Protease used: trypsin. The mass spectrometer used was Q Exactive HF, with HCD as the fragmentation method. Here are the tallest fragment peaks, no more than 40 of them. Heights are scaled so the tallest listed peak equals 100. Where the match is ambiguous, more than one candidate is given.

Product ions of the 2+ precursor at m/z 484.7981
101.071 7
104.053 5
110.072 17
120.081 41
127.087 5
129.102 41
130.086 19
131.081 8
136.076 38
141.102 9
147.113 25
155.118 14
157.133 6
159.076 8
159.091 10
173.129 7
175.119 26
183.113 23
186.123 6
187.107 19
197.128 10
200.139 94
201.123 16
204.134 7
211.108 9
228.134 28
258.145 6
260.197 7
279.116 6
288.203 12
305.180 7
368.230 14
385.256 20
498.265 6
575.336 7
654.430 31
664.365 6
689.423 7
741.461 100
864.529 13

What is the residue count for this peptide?
The peptide is 9 residues long.

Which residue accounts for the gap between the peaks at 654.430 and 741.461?
Subtraction gives 87.031, which matches the residue mass of serine (S) (87.032).

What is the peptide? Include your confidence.
NLSGLVPIR
ID confidence: confident
Other possibilities: n/a

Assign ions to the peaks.
internal LS-CO 173.129
y1 175.119
internal LS-H2O 183.113
internal VP 197.128
a2 200.139
internal LS 201.123
b2-NH3 211.108
b2 228.134
internal LSG 258.145
y2 288.203
y3-NH3 368.230
y3 385.256
y6 654.430
b7-NH3 664.365
y7 741.461

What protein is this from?
Isoform 4 of Inositol polyphosphate-4-phosphatase type I A (INPP4A, Q96PE3-4), residues 906 to 914.

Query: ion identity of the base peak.
m/z 741.461 is y7: the last 7 residues (SGLVPIR), charge 1+.

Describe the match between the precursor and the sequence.
Theory gives m/z 484.7980; the error is then +0.2 ppm.

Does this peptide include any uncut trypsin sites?
No missed sites.